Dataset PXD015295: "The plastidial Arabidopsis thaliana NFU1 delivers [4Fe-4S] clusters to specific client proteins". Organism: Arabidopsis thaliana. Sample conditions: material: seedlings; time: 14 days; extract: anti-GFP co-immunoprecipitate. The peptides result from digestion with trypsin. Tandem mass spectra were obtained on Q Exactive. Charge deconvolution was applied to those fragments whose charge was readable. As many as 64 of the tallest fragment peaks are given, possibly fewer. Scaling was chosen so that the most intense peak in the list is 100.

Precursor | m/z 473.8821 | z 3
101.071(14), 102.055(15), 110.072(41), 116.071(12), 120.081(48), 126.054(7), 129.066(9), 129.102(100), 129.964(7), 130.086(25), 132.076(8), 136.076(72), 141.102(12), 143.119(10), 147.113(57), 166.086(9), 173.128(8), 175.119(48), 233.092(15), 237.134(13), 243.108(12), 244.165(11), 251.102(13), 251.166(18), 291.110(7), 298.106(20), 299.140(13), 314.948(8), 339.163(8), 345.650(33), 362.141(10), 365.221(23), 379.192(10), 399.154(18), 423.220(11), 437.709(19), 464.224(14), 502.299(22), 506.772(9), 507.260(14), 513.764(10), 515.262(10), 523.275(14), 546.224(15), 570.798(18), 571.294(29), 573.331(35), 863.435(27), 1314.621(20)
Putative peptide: VHDSHNIAFTC(triox)K - 90%
PTMs: trioxidation on C11 | Share of listed intensity explained: 39% | Cleavages seen: 6 of 11 | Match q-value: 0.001 | Observed mass: 1418.624 Da
Annotation: imm(H) at 110.07, imm(F) at 120.08, y1-H2O at 129.10, y1-NH3 at 130.09, y1 at 147.11, b2 at 237.13, y2 at 298.11, b6^2+ at 345.65, y3 at 399.15, b8^2+ at 437.71, y4 at 546.22